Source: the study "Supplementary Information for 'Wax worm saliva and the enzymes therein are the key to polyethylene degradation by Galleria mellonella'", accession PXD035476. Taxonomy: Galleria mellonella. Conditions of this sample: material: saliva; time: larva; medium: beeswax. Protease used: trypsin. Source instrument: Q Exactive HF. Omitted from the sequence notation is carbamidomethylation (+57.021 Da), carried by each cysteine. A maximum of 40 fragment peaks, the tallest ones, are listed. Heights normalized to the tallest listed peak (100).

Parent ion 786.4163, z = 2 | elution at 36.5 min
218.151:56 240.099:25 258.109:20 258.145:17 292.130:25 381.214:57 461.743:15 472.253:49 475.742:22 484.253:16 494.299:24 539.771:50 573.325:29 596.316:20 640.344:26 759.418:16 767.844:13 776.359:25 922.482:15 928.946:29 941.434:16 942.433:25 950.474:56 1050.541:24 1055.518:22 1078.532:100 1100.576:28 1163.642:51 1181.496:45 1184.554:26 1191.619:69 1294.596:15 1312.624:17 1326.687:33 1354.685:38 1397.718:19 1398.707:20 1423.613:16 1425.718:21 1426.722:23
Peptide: SLRDPAFYQLYAK 99%
Mass error: +2.3 ppm; Explained intensity: 62%; Backbone bonds with an ion: 7 of 12; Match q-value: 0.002; Observed mass: 1570.818 Da; Specificity: one end was not made by the enzyme; Stretches of unproven order: S1-D4, P5-A6, F7-Y8
Peaks accounted for:
218.151	y2+
381.214	y3+
494.299	y4+
1100.576	y9+
472.253	b4+
640.344	b6+
950.474	b8+
475.742	b8++
1078.532	b9+
539.771	b9++
1191.619	b10+
596.316	b10++
1354.685	b11+
1425.718	b12+
922.482	a8+
1050.541	a9+
1326.687	a11+
1397.718	a12+
292.130	internal-YQ
1426.722	b12+ isotope